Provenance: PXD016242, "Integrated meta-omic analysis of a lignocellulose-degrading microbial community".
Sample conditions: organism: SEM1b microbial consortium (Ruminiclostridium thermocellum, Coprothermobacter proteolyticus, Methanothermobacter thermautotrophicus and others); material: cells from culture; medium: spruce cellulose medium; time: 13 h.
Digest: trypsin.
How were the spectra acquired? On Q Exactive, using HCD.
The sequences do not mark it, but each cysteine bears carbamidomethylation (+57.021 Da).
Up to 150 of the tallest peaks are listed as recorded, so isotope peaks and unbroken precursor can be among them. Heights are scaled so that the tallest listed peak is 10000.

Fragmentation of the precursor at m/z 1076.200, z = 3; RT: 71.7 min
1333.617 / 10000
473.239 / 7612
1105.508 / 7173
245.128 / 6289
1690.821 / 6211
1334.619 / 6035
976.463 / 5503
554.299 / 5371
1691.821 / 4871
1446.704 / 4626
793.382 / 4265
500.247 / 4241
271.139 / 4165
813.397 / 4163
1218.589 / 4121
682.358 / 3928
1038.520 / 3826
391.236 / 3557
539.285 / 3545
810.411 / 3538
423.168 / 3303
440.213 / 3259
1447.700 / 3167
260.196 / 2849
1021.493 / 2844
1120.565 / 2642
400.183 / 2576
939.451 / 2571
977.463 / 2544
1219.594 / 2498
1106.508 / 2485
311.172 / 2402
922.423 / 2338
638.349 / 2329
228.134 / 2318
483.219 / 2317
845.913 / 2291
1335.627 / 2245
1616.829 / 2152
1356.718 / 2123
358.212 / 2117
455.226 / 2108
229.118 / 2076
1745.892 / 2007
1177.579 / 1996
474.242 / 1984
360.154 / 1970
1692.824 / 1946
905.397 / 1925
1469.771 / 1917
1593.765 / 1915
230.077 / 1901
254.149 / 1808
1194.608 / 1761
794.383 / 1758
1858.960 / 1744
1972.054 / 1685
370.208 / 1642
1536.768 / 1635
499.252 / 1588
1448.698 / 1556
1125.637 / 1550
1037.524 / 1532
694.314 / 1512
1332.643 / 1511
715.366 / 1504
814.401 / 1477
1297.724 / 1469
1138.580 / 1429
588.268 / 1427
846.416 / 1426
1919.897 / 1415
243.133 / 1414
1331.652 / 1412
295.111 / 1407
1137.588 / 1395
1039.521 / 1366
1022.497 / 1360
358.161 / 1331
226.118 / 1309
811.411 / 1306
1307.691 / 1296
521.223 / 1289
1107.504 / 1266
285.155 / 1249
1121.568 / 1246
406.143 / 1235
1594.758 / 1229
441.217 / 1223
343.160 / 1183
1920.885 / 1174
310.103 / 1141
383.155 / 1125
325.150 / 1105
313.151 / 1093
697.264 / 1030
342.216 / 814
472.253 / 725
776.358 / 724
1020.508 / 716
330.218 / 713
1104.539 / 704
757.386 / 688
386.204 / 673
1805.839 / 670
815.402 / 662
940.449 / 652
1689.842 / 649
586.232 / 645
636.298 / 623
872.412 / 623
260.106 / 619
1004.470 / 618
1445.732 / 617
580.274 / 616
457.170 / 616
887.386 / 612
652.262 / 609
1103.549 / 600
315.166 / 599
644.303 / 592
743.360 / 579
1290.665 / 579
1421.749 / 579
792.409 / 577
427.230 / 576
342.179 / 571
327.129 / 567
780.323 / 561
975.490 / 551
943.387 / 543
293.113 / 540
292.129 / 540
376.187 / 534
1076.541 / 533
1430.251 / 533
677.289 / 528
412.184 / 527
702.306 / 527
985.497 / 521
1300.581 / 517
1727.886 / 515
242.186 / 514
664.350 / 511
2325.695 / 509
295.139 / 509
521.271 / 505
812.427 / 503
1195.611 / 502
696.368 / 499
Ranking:
- ASLNNPNVEVVGINDPFIDLEYMQYMLK (prob. 99%)
Mods: none; Intensity explained: 78%; Cleavages seen: 21 of 27; Organism: Acetivibrio thermocellus; Observed mass: 3225.578 Da
Ion assignments: {"228.134": "int LN", "229.118": "int VE", "230.077": "int ND", "242.186": "y2-H2O", "243.133": "int LE", "245.128": "int PF", "254.149": "b3-H2O", "260.106": "int MQ", "260.196": "y2", "285.155": "int GIN", "292.129": "int QY", "293.113": "int EY", "295.111": "int YM", "311.172": "int PNV", "315.166": "int SLN", "325.150": "int NVE-H2O", "327.129": "int NDP", "342.179": "int LNN", "343.160": "int NVE", "358.161": "int DLE", "358.212": "int PFI", "360.154": "int DPF", "376.187": "int FID", "386.204": "b4", "391.236": "y3", "400.183": "int GIND", "423.168": "int YMQ", "440.213": "int PNVE", "441.217": "int PNVE isotope", "472.253": "a5", "473.239": "int DPFI", "474.242": "int DPFI isotope", "483.219": "b5-NH3", "500.247": "b5", "521.223": "int DLEY", "539.285": "int PNVEV", "554.299": "y4", "580.274": "b6-NH3", "586.232": "int YMQY", "638.349": "int PNVEVV", "682.358": "y5", "694.314": "b7-NH3", "715.366": "int PFIDLE", "793.382": "b8-NH3", "794.383": "b8-NH3 isotope", "810.411": "b8", "811.411": "b8 isotope", "813.397": "y6", "814.401": "y6 isotope", "815.402": "y6 2nd isotope", "845.913": "y13++", "846.416": "y13++ isotope", "922.423": "b9-NH3", "939.451": "b9", "940.449": "b9 isotope", "976.463": "y7", "977.463": "y7 isotope", "1020.508": "b10-H2O", "1021.493": "b10-NH3", "1022.497": "b10-NH3 isotope", "1038.520": "b10", "1039.521": "b10 isotope", "1105.508": "y8", "1106.508": "y8 isotope", "1107.504": "y8 2nd isotope", "1120.565": "b11-NH3", "1121.568": "b11-NH3 isotope", "1137.588": "b11", "1177.579": "b12-NH3", "1194.608": "b12", "1195.611": "b12 isotope", "1218.589": "y9", "1219.594": "y9 isotope", "1290.665": "b13-NH3", "1307.691": "b13", "1333.617": "y10", "1334.619": "y10 isotope", "1335.627": "y10 2nd isotope", "1421.749": "b14", "1446.704": "y11", "1447.700": "y11 isotope", "1448.698": "y11 2nd isotope", "1536.768": "b15", "1593.765": "y12", "1594.758": "y12 isotope", "1690.821": "y13", "1691.821": "y13 isotope", "1692.824": "y13 2nd isotope", "1805.839": "y14", "1919.897": "y15", "1920.885": "y15 isotope"}